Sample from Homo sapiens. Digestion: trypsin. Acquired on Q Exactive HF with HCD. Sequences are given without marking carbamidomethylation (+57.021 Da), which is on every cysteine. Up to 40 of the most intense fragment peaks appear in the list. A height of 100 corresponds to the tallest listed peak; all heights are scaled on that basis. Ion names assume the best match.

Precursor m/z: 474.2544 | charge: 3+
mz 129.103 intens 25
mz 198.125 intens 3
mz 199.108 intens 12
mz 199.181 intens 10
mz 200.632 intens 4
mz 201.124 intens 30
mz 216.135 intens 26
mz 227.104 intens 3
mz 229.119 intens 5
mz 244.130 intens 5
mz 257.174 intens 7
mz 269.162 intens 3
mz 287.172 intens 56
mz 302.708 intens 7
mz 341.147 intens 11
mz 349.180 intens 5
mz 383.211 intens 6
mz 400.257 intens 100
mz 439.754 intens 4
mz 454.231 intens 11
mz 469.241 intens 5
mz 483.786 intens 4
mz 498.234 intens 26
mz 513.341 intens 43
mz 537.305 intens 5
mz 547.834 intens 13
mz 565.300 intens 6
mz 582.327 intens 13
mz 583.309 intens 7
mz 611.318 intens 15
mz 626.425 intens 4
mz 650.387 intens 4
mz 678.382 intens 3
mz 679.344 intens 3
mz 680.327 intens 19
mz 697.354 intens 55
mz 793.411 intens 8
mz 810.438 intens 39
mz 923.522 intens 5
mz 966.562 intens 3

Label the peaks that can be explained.
400.26 y4-H3PO4
287.17 y3-H3PO4
697.35 b6
513.34 y5-H3PO4
810.44 b7
201.12 a2
216.14 y2-H3PO4
498.23 y4
129.10 y1-H2O
680.33 b6-NH3
611.32 y5
547.83 y10-H3PO4^2+
199.11 int. PE-CO
454.23 int. PENL
341.15 int. PEN
793.41 b7-NH3
583.31 b5
257.17 y5-H3PO4^2+
565.30 b5-H2O
923.52 b8
229.12 b2
469.24 int. KPEN
349.18 b6^2+
200.63 y4-H3PO4^2+
483.79 y9-H3PO4^2+
626.43 y6-H3PO4
679.34 b6-H2O
966.56 y9-H3PO4
227.10 int. PE

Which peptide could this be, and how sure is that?
1. DLKPENLLLAS[+79.9663]K | 99%

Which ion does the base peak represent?
Peak m/z 400.257 -> y4-H3PO4: the last 4 residues (LASK), charge 1+ after loss of phosphoric acid.

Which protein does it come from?
Calcium/calmodulin-dependent protein kinase type II subunit beta (CAMK2B, Q13554), residues 136 to 147 (shared; other genes: 3).